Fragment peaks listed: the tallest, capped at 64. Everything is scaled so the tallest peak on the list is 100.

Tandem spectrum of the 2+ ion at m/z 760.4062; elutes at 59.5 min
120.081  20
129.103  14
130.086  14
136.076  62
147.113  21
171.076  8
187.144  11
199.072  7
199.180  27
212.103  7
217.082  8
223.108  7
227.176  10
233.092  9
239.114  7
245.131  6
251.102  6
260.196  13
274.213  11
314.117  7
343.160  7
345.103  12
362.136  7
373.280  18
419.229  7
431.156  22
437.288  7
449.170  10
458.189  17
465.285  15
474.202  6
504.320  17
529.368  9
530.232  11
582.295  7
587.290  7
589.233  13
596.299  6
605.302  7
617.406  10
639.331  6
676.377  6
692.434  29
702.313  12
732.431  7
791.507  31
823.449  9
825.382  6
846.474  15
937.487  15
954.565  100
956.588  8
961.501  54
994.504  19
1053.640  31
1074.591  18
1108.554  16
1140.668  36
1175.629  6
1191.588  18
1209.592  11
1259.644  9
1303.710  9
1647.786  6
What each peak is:
147.11  y(1) +K
260.20  y(2) +L
529.37  y(4) +K(+42.01)V
692.43  y(5) +Y
791.51  y(6) +V
954.57  y(7) +Y
1053.64  y(8) +V
1140.67  y(9) +S
217.08  b(2) +ES
129.10  y(1)-H2O
130.09  y(1)-NH3
199.07  b(2)-H2O
362.14  b(3)-H2O
449.17  b(4)-H2O
136.08  immonium Y
Top candidate: ESYSVYVYK(+42.01)VLK
Confidence: probable, 90%
Chemical formula: C73H110N14O21
Calculated mass: 1518.7970 Da
Mass error: +0.6 ppm
Intensity explained: 41%
Cleavages seen: 9 of 11
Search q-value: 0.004
Residues whose order the peaks leave open: E1-S2, K9-V10

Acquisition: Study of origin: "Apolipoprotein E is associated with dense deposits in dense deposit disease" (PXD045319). Species of origin: Homo sapiens. Conditions of this sample: material: laser-microdissected glomeruli (FFPE kidney biopsy). Proteins were digested with trypsin.